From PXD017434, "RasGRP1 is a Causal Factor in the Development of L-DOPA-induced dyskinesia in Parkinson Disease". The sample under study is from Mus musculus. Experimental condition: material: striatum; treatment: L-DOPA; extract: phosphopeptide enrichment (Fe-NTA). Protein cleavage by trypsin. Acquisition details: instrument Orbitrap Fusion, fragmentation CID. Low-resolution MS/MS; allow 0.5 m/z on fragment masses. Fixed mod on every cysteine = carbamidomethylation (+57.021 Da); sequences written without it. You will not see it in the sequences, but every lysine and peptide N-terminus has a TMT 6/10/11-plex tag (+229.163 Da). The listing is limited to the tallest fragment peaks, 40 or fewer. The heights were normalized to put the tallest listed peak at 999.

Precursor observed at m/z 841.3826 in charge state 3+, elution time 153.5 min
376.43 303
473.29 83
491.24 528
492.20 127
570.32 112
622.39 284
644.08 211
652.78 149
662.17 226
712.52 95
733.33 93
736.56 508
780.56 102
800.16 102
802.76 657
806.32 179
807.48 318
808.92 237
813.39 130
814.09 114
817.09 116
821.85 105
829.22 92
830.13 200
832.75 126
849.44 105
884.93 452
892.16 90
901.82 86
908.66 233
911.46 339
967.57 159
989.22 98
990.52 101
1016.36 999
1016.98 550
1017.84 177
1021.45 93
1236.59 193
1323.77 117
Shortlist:
#1 GIS[Phospho]QSEPDLSCMTANMDK (possible)
#2 GISQS[Phospho]EPDLSCMTANMDK (unlikely)
Too few site-determining ions to place the modification firmly.
From protein: Voltage-dependent R-type calcium channel subunit alpha-1E (Cacna1e, Q61290)
Residues: 1047-1064
Precursor neutral mass: 2521.126 Da
Marked peaks (best match): 376.43 y1, 491.24 y2, 622.39 y3, 736.56 y4, 807.48 y5, 908.66 y6, 644.08 y9++, 806.32 y12++, 911.46 b6, 1236.59 b9, 1323.77 b10, 662.17 b10++, 1016.36 b16++, 473.29 y2-H2O, 1021.45 y7-H2O, 813.39 b6-H3PO4, 990.52 b7-H2O, 733.33 b11-H2O++, 849.44 b13-H2O++, 884.93 b14-H2O++, 901.82 b15-H3PO4++, 967.57 b16-H3PO4++, 808.92 prec-H3PO4+++, 492.20 y2 13C